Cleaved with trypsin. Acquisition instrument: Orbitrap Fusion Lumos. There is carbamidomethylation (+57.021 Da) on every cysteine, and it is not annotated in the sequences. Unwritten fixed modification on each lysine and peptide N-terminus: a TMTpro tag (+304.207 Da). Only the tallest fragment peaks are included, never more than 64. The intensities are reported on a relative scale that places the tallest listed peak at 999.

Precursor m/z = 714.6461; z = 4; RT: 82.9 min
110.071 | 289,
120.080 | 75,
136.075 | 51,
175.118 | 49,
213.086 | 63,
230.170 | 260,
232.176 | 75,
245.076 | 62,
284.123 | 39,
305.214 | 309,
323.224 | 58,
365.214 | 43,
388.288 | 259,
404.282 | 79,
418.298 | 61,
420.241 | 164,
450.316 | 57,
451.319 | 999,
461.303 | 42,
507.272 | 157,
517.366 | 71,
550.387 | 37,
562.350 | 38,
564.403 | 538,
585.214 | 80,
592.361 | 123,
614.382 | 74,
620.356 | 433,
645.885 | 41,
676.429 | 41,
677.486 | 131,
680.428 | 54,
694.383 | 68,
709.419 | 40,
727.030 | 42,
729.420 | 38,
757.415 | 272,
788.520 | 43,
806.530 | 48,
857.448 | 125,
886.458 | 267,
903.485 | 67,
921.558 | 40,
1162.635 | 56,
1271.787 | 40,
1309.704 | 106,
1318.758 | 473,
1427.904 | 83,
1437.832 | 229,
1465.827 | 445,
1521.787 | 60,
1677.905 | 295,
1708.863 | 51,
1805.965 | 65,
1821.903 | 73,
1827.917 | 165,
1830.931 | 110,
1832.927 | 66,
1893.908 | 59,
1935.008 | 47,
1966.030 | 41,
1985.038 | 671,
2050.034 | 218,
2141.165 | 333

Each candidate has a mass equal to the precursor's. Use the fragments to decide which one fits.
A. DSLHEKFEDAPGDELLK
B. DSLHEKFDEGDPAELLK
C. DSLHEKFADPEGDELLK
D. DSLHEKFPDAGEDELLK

The peptide is DSLHEKFPDAGEDELLK (D). Ion types: b and y; matched: 15 for A, 13 for B, 15 for C and 18 for D.

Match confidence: 0.99
Peaks accounted for:
110.071 → H immonium
120.080 → F immonium
213.086 → internal PD
245.076 → internal ED
284.123 → internal PDA
305.214 → cleaved tag
420.241 → b(1)
451.319 → y(1)
507.272 → b(2)
562.350 → internal EK
564.403 → y(2)
585.214 → internal PDAGED
592.361 → a(3)
620.356 → b(3)
677.486 → y(3)
709.419 → internal EKF
727.030 → b(14)+++
729.420 → a(4)
757.415 → b(4)
788.520 → y(4)-H2O
806.530 → y(4)
886.458 → b(5)
903.485 → b(11)++
921.558 → y(5)
1318.758 → b(6)
1437.832 → a(7)
1465.827 → b(7)
1677.905 → b(9)
1805.965 → b(11)
1935.008 → b(12)
2050.034 → b(13)